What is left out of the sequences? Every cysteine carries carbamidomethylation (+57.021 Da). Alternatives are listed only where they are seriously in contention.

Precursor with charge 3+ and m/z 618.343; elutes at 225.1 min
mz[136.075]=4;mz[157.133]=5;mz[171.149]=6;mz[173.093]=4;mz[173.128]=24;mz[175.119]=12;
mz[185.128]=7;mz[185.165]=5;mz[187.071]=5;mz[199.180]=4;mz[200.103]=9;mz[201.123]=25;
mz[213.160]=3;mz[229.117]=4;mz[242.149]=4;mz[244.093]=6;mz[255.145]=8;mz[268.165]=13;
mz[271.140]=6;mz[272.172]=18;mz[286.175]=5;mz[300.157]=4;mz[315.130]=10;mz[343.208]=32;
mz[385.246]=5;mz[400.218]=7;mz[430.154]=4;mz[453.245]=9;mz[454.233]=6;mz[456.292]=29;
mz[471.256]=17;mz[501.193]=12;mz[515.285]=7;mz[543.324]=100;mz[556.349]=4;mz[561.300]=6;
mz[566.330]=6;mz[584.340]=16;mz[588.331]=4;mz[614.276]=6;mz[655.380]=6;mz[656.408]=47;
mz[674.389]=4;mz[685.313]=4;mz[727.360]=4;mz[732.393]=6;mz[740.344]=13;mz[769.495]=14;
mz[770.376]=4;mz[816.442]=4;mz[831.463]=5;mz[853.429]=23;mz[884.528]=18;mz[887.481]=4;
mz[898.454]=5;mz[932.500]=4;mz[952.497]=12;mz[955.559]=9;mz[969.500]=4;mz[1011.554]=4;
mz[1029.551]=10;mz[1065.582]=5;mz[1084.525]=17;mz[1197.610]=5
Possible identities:
* SLAQAIADQADLLSLAPR 0.99
PTMs: none
Calculated mass: 1852.0054 Da
Observed mass: 1852.007 Da
Assigned peaks:
157.133: internal LA-28
173.128: a2
175.119: y1
185.128: internal LA
187.071: internal AD
200.103: internal AQ
201.123: b2
229.117: internal DL
244.093: internal DQ
255.145: y2-17
271.140: internal AQA
272.172: y2
300.157: internal IAD
315.130: internal ADQ
343.208: y3
385.246: y7^2+
400.218: b4
430.154: internal DQAD
453.245: b5-18
454.233: b5-17
456.292: y4
471.256: b5
543.324: y5
556.349: a6
566.330: b6-18
584.340: b6
655.380: b7
656.408: y6
769.495: y7
898.454: b9
955.559: y9
969.500: b10
1084.525: b11
1197.610: b12
Probable co-eluting peptide: ATLVIYDDLSK, 2+, precursor 619.34. Ions: b2 173.093, b3 286.175, y6 740.344, y7 853.429, y8 952.497, y9 1065.582

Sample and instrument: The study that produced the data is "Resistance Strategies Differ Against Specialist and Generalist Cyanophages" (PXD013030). Sample details: organism: Synechococcus; treatment: cyanophage infection. The digestion used trypsin. Fragmentation was carried out by HCD, with Q Exactive as the instrument.